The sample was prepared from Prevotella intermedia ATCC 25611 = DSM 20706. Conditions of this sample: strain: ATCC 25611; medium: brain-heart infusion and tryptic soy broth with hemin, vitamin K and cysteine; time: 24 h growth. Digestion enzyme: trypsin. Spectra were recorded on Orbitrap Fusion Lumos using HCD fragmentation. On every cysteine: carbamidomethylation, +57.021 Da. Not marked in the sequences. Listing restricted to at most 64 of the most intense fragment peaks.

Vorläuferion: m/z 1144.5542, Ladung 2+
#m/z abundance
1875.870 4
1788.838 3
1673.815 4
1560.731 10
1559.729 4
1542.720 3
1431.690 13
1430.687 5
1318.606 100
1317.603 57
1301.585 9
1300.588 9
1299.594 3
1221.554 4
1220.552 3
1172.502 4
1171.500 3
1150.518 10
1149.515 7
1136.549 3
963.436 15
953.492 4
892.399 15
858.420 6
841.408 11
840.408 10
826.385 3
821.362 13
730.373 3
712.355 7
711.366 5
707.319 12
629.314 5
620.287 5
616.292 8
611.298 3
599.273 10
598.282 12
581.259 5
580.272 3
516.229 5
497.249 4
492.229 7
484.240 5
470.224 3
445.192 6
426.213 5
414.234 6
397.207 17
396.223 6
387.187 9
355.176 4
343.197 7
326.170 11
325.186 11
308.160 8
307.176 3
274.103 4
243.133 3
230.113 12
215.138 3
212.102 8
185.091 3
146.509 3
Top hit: QTLASDIEIPAWAANSQSEEK
Assignment confidence: 99%
Other candidates: none close
Modifications: none | Formula: C98H154N26O37 | Precursor error: -1.3 ppm | Backbone bonds with an ion: 15 of 20 | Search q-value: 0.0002 | Precursor neutral mass: 2287.094 Da
Peak annotations:
mz,ion
1317.603,y12
397.207,b4-NH3
963.436,y9
892.399,y8
821.362,y7
230.113,b2
707.319,y6
598.282,b6-H2O
326.170,b3-NH3
841.408,b8-H2O M+1
325.186,b3-H2O
840.408,b8-H2O
1150.518,y10 M+1
1301.585,y12-NH3 M+1
1300.588,y12-NH3
387.187,y3-H2O
616.292,b6
212.102,b2-H2O
343.197,b3
712.355,b7-NH3
1149.515,y10
492.229,y4
396.223,b4-H2O
445.192,internal SDIE
414.234,b4
858.420,b8
426.213,internal PAWA
1430.687,y13
484.240,b5-NH3
711.366,b7-H2O
620.287,y5
953.492,b9-H2O
497.249,internal PAWAA
1221.554,y11 M+1
1559.729,y14
274.103,internal ASD
355.176,internal PAW
1299.594,y12-H2O
215.138,internal TL
243.133,internal IE
1220.552,y11